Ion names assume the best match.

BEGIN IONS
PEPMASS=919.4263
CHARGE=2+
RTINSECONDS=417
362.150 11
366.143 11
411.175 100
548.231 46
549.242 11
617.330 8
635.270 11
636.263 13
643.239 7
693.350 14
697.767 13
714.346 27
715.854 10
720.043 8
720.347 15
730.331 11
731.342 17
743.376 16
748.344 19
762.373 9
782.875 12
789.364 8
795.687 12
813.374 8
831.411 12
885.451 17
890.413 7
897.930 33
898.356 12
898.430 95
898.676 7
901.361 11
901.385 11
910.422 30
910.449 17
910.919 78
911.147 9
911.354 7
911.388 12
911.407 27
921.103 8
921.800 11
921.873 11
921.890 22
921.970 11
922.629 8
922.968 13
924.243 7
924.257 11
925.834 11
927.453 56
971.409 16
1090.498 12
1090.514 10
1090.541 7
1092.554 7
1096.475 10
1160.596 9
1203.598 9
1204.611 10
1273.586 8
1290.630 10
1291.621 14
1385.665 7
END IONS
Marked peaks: 362.150 [int. HHS], 411.175 [b3], 548.231 [b4], 635.270 [b5], 714.346 [y12(2+)], 730.331 [b6-H2O], 743.376 [y6], 748.344 [b6], 782.875 [y13(2+)], 813.374 [y7-NH3], 910.422 [precursor-H2O(2+)], 910.919 [precursor-NH3(2+)], 911.407 [b7], 927.453 [y8], 1090.514 [y9], 1203.598 [y10], 1204.611 [y10 isotope], 1290.630 [y11]
Hits:
1. C[Carbamidomethyl]LHHSIYPSPGNK[Carbamyl]ER [0.70]

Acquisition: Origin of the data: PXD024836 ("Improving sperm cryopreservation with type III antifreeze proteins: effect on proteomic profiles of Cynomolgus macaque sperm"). Recorded for this sample: organism: Macaca fascicularis; material: sperm. Digestion: trypsin. The experiment used timsTOF Pro as its mass spectrometer.